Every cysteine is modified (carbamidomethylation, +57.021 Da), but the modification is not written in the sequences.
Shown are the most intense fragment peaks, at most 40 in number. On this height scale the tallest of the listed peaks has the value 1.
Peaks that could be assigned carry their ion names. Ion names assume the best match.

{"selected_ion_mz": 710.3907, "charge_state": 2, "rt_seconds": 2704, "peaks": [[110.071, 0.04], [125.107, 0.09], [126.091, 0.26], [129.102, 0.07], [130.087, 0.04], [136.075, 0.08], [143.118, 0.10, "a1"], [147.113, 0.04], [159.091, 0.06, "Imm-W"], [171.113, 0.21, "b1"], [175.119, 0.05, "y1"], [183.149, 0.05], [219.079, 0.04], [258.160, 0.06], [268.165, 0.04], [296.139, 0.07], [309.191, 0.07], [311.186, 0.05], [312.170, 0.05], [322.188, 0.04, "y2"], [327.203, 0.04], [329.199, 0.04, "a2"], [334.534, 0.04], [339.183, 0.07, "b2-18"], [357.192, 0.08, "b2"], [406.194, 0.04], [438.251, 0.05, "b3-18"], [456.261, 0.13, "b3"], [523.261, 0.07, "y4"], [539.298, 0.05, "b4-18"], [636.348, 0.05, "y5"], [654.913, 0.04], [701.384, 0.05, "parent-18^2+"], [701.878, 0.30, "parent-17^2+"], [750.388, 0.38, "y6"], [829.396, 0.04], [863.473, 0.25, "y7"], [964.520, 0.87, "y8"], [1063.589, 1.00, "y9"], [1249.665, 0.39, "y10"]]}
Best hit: (ac)-KWVTINISNFR (confidence 0.90)
Mods: acetylation on the N-terminus | Elemental formula: C66H102N18O17 | Precursor mass error: -0.1 ppm | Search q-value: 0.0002

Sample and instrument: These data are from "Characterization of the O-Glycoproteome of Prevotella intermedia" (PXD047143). Sample origin: Prevotella intermedia ATCC 25611 = DSM 20706. Conditions of this sample: strain: ATCC 25611. Digestion was done with trypsin. Measurements were performed with Orbitrap Fusion Lumos as the instrument.